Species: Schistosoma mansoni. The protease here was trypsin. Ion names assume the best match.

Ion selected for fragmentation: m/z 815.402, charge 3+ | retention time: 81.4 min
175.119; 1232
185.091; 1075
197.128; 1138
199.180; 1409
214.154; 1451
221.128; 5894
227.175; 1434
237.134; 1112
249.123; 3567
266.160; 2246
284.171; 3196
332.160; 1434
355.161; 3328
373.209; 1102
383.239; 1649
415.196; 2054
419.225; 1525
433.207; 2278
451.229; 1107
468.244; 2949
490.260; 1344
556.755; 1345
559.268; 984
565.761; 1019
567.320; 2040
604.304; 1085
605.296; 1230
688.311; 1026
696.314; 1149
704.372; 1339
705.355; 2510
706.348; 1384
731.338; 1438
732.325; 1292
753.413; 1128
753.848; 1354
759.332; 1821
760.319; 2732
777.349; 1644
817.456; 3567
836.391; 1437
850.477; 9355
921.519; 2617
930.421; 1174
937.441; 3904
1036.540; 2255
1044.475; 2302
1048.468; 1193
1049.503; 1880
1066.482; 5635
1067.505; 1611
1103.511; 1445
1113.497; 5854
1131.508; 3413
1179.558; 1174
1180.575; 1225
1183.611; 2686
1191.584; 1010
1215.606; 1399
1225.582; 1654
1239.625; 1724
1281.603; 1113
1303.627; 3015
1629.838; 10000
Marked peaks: 284.171 [y2]; 383.239 [y3]; 850.477 [y8]; 921.519 [y9]; 1036.540 [y10]; 1183.611 [y11]; 777.349 [b6]; 266.160 [y2-18]; 759.332 [b6-18]; 760.319 [b6-17]; 930.421 [b8-17]; 1044.475 [b9-17]; 1131.508 [b10-17]; 565.761 [b10-18(2+)]; 753.848 [b13-17(2+)]; 214.154 [a2]; 355.161 [internal PGAE]; 468.244 [internal PGAEI]
Proposed peptides:
1. QIHNM[+15.9949]HIGNSLFDAPGAEIVHK, 90%
Chemical formula: C107H166N32O32S; Calculated mass: 2443.2067 Da; Measured neutral mass: 2443.184 Da; Order taken from the database: Q1-H6, I7-L11, P15-I19, H21-K22
Further peaks fit a co-eluting peptide: TFTTIETMTNANSAK, charge 2, m/z 815.39; its peaks: 249.123 [b2]; 419.225 [y4]; 490.260 [y5]; 604.304 [y6]; 705.355 [y7]; 836.391 [y8]; 937.441 [y9]; 1066.482 [y10]; 1179.558 [y11]